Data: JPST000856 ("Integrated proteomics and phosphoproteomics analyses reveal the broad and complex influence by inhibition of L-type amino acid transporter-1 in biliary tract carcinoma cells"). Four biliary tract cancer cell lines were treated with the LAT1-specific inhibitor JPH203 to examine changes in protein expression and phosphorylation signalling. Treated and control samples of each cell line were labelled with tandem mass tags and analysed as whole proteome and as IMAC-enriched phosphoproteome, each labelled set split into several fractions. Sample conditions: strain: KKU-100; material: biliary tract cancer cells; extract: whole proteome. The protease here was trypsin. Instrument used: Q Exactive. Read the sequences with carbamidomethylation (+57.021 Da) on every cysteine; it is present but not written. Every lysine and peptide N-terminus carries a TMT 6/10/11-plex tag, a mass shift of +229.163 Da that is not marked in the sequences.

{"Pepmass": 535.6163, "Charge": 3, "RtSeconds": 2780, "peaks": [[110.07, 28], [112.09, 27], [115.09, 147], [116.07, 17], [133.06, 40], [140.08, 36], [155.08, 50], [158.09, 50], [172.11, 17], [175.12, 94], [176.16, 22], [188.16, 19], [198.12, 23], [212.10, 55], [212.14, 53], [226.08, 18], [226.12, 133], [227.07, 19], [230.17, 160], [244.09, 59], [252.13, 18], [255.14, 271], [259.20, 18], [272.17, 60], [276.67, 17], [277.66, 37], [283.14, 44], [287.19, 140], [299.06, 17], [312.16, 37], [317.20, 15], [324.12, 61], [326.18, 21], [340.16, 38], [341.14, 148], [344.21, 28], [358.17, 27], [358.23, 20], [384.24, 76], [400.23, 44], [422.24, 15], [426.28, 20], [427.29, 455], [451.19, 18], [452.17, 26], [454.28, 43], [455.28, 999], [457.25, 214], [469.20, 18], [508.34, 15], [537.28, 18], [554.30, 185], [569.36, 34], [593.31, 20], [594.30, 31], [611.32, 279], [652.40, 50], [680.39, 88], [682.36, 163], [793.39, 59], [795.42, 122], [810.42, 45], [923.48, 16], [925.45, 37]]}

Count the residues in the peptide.
Number of residues: 15.

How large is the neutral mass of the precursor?
It comes to 1603.827 Da, via (m/z − 1.00728) × 3.

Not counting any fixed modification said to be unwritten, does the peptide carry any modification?
No reportable modification.

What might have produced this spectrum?
GPAPQDQAGPGGAPR
Posterior probability: 99%
Competing matches: none close

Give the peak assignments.
112.09 → imm(R-NH3)
155.08 → internal GP
158.09 → y1-NH3
172.11 → y3^2
175.12 → y1
198.12 → internal PQ-CO
212.10 → internal GPG
226.12 → internal PQ
230.17 → intact tag
244.09 → internal QD
255.14 → y2-NH3
259.20 → a1
272.17 → y2
277.66 → y6^2
283.14 → internal AGPG
287.19 → b1
326.18 → y3-NH3
341.14 → internal PQD
384.24 → b2
400.23 → y4
427.29 → a3
455.28 → b3
457.25 → y5
469.20 → internal PQDQ
537.28 → y6-NH3
554.30 → y6
594.30 → y7-NH3
611.32 → y7
652.40 → a5
680.39 → b5
682.36 → y8
793.39 → y9-NH3
795.42 → b6
810.42 → y9
923.48 → b7
925.45 → y10

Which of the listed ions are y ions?
y1, y2, y3, y4, y5, y6, y7, y8, y9 and y10.